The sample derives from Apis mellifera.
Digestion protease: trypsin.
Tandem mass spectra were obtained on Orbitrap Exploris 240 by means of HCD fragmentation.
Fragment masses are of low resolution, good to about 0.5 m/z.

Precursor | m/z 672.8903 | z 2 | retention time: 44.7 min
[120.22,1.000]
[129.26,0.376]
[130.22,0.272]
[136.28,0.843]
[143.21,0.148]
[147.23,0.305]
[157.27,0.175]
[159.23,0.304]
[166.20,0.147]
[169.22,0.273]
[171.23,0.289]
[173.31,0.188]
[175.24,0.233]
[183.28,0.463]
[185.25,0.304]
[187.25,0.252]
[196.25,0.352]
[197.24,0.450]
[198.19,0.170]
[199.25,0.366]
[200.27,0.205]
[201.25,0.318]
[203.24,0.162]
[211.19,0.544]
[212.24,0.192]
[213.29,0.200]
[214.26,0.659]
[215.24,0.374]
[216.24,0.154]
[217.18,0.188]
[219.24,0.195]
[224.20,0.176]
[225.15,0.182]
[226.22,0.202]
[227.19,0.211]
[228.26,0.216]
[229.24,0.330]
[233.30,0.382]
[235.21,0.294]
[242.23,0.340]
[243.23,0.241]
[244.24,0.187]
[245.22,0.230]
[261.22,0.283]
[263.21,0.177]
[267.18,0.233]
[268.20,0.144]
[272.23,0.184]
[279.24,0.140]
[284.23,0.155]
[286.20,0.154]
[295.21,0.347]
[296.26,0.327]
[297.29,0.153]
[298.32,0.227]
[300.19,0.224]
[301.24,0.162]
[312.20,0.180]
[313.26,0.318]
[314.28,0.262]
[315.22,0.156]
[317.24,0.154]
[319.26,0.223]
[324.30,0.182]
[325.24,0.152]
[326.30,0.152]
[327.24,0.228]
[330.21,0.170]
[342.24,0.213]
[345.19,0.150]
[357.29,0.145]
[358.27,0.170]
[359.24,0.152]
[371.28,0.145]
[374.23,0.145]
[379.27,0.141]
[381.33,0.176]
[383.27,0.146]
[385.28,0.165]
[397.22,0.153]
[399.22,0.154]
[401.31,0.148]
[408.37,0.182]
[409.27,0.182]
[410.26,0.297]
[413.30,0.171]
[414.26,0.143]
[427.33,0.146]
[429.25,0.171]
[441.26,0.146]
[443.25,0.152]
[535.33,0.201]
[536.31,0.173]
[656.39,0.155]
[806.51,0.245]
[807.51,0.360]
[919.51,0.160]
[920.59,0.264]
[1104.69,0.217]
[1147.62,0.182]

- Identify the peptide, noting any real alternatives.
  QIALISALTDTAK [confident]

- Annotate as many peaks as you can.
  129.26 [y1-H2O] | 147.23 [y1] | 214.26 [a2] | 224.20 [b2-H2O] | 225.15 [b2-NH3] | 242.23 [b2] | 295.21 [b3-H2O] | 313.26 [b3] | 319.26 [y3] | 408.37 [b4-H2O] | 535.33 [y5] | 806.51 [y8] | 919.51 [y9]

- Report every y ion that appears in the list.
  y1, y3, y5, y8 and y9.

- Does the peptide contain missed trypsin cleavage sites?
  Missed sites: 0.

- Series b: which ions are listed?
  b2 and b3.

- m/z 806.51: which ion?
  That's y8 at m/z 806.51, in other words the last 8 residues (SALTDTAK), charge 1+.